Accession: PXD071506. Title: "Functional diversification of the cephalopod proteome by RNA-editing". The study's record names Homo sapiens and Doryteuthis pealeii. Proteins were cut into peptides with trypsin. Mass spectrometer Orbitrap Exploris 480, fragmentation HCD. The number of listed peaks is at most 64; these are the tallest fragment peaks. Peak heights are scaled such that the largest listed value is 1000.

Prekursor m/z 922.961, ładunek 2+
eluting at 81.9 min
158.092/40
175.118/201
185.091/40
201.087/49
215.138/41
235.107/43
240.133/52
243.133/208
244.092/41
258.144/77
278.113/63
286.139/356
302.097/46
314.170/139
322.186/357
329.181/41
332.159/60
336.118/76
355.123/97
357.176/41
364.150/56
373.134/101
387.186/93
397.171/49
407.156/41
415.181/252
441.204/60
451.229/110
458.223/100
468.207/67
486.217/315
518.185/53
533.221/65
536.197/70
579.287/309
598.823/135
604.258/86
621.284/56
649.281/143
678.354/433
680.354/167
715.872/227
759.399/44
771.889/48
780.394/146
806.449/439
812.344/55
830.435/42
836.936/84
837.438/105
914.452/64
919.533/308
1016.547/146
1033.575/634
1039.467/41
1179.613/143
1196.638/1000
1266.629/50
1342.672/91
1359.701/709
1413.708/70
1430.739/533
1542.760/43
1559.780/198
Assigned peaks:
- y1-NH3, 158.092
- y1, 175.118
- int. EA, 201.087
- int. IE-CO, 215.138
- int. AY, 235.107
- int. IE, 243.133
- a3, 258.144
- int. YN, 278.113
- b3, 286.139
- int. IEA, 314.170
- y2, 322.186
- int. VQE, 357.176
- int. EAY, 364.150
- a4, 387.186
- b4-H2O, 397.171
- b4, 415.181
- y3, 451.229
- a5, 458.223
- b5-H2O, 468.207
- b5, 486.217
- y4, 579.287
- y9++, 598.823
- a6, 621.284
- b6, 649.281
- y5, 678.354
- y10++, 680.354
- y11++, 715.872
- y12++, 780.394
- y6, 806.449
- b7, 812.344
- y13++, 836.936
- y13++ isotope, 837.438
- precursor-NH3++, 914.452
- y7, 919.533
- y8-NH3, 1016.547
- y8, 1033.575
- b9, 1039.467
- y9-NH3, 1179.613
- y9, 1196.638
- b11, 1266.629
- y10-NH3, 1342.672
- y10, 1359.701
- y11-NH3, 1413.708
- y11, 1430.739
- y12-NH3, 1542.760
- y12, 1559.780
Candidate sequences:
  GDIEAYYNLKVQEFR [0.99]
Modifications: none
Elemental formula: C84H125N21O26
Intensity explained: 89%
Bonds covered: 13 of 14
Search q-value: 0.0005
Neutral mass: 1843.907 Da